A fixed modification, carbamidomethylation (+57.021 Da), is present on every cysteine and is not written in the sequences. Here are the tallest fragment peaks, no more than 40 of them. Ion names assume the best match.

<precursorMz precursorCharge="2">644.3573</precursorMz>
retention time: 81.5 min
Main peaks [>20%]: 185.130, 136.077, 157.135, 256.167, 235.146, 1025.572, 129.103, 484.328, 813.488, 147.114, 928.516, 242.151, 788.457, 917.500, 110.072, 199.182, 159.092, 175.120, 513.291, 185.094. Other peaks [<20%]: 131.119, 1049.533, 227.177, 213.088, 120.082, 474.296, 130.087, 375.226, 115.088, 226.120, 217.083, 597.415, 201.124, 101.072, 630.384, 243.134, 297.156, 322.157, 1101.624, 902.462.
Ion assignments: 175.120 = y1 +R | 484.328 = y4 +PVI | 597.415 = y5 +L | 813.488 = y7 +SE | 928.516 = y8 +D | 1025.572 = y9 +P | 513.291 = y9++ | 235.146 = a2 | 136.077 = imm Y
Candidate sequences: {"YVPDSELPVIR": 0.99}
Mods: none; Molecular formula: C59H94N14O18; Calculated monoisotopic mass: 1286.6871 Da; Precursor error: +10.1 ppm; Intensity explained: 29%; Bond coverage: 6 of 10; Source protein: Glutamyl-tRNA(Gln) amidotransferase subunit B, mitochondrial (PET112, Q5A9Z1); Protein's organism: Candida albicans; Observed mass: 1286.700 Da; Order not shown by the fragments: Y1-V2, S5-E6, P8-I10
Further peaks fit a co-eluting peptide: IAALESAGVVVEK, 2+, precursor 643.37. Ions: 147.114 = y1 | 185.130 = b2 | 256.167 = b3 | 375.226 = y3 | 474.296 = y4 | 630.384 = y6 | 788.457 = y8 | 917.500 = y9 | 1101.624 = y11

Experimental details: Biological source: Candida albicans. Sample conditions: material: isolated mitochondria; extract: FASP trypsin digest. Peptides were produced with trypsin as the protease. Measured on LTQ Orbitrap Elite (HCD).